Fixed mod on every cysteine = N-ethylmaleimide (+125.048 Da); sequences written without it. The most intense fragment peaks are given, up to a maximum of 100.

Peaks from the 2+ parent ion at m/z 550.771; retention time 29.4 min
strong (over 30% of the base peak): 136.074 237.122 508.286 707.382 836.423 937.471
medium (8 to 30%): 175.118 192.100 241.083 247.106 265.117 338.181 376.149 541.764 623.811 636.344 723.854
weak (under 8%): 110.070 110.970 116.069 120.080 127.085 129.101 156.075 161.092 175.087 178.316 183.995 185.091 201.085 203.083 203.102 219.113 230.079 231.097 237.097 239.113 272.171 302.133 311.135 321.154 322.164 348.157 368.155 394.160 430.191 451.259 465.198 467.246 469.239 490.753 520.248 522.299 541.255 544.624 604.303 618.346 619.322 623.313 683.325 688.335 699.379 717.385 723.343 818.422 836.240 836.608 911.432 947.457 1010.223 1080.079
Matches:
  YTEAQGIYR: 0.99
Mods: none
Elemental formula: C49H73N13O16
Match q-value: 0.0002
Fragment ions:
175.118,y1
338.181,y2
508.286,y4
636.344,y5
707.382,y6
836.423,y7
937.471,y8
469.239,y8 2+
265.117,b2
394.160,b3
465.198,b4
321.154,y2-NH3
619.322,y5-NH3
247.106,b2-H2O
376.149,b3-H2O
237.122,a2
541.764,parent-H2O 2+
201.085,int. EA
203.102,int. TE-CO
231.097,int. TE
302.133,int. TEA
430.191,int. TEAQ
136.074,immonium Y

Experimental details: Species in the dataset: Yarrowia lipolytica and Rhodotorula toruloides. Experimental condition: strain: IFO0880; material: cells; method: label-free data-dependent acquisition, Orbitrap Fusion Lumos. The enzyme used for digestion was trypsin. The experiment used HCD for fragmentation.